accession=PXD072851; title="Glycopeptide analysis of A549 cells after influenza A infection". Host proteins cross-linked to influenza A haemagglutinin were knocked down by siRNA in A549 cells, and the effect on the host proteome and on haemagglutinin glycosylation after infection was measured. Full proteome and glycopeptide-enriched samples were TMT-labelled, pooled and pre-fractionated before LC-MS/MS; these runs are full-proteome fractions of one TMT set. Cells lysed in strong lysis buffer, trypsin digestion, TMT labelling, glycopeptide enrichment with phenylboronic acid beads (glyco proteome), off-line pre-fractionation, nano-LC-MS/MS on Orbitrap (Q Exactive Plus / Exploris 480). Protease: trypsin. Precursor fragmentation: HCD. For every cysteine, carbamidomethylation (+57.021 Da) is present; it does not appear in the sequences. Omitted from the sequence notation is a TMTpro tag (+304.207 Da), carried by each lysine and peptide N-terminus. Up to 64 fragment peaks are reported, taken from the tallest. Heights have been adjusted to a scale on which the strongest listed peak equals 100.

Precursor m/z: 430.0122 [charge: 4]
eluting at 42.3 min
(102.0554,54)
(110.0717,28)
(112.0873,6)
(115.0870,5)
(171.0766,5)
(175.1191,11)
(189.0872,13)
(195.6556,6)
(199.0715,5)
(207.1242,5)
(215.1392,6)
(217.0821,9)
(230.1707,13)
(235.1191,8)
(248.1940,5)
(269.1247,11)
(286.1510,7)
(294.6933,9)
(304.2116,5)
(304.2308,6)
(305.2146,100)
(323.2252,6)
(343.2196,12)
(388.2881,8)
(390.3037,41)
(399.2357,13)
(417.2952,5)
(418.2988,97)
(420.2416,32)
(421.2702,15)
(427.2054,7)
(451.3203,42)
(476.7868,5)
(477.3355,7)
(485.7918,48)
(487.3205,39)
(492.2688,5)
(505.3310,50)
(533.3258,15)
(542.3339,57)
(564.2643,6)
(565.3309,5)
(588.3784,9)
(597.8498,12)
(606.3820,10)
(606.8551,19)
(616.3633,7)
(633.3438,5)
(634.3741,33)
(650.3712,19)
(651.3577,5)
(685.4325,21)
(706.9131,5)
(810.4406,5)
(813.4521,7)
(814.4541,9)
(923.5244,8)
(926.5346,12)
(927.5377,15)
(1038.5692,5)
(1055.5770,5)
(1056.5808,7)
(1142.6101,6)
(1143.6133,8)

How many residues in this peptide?
Its length is 9 residues.

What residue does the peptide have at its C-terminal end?
K = lysine.

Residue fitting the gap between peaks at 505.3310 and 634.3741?
A residue mass of 129.0426, that of glutamate (E), matches the observed gap of 129.0431.

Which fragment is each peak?
451.3203,y1
588.3784,y2
294.6933,y2++
685.4325,y3
343.2196,y3++
421.2702,y4++
485.7918,y5++
542.3339,y6++
606.8551,y7++
650.3712,y8++
418.2988,b1
505.3310,b2
634.3741,b3
565.3309,b7++
476.7868,y5-H2O++
533.3258,y6-H2O++
597.8498,y7-H2O++
487.3205,b2-H2O
616.3633,b3-H2O
390.3037,a1
477.3355,a2
606.3820,a3
189.0872,SE-CO internal
199.0715,SE-H2O internal
207.1242,PH-CO internal
217.0821,SE internal
235.1191,PH internal
286.1510,ER internal
399.2357,LER internal
102.0554,immonium E
110.0717,immonium H
112.0873,immonium R-NH3
305.2146,whole tag

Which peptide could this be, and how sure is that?
LSELERPHK (confident)